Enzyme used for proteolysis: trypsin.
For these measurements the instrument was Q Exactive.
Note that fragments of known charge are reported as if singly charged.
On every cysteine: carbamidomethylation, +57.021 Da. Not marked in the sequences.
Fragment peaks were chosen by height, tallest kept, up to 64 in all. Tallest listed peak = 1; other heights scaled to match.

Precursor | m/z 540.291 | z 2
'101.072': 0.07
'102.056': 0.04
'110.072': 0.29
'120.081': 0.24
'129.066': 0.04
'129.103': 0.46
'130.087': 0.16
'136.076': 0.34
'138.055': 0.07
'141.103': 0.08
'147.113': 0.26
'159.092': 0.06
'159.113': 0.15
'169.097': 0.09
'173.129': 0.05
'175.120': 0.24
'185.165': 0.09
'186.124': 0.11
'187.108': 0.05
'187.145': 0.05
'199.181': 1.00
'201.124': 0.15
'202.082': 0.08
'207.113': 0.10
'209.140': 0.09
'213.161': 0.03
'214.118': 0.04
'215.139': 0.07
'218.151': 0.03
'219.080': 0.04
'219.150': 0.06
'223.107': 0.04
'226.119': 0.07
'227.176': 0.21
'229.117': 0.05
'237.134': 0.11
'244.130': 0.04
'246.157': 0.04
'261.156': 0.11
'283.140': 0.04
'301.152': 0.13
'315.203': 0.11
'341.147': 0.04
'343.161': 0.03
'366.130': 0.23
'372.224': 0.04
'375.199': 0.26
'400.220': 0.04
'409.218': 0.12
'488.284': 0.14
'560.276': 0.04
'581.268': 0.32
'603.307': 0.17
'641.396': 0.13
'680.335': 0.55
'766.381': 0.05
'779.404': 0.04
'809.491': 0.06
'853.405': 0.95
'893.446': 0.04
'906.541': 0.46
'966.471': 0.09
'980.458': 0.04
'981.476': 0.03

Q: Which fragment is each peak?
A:
  147.113 y1 +K
  261.156 y2 +N
  375.199 y3 +N
  488.284 y4 +I
  603.307 y5 +D
  766.381 y6 +Y
  853.405 y7 +S
  227.176 b2 +II
  129.103 y1-H2O
  130.087 y1-NH3
  244.130 y2-NH3
  199.181 a2
  343.161 internal DIN
  366.130 internal SYD
  136.076 Y immonium

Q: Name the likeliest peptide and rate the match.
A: IISYDINNK
Posterior probability: 99%

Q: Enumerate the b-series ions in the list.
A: b2.

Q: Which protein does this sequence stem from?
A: Pretranslocation protein, alpha subunit, putative (Tb11.02.4100, Q385E6), residues 98 to 106.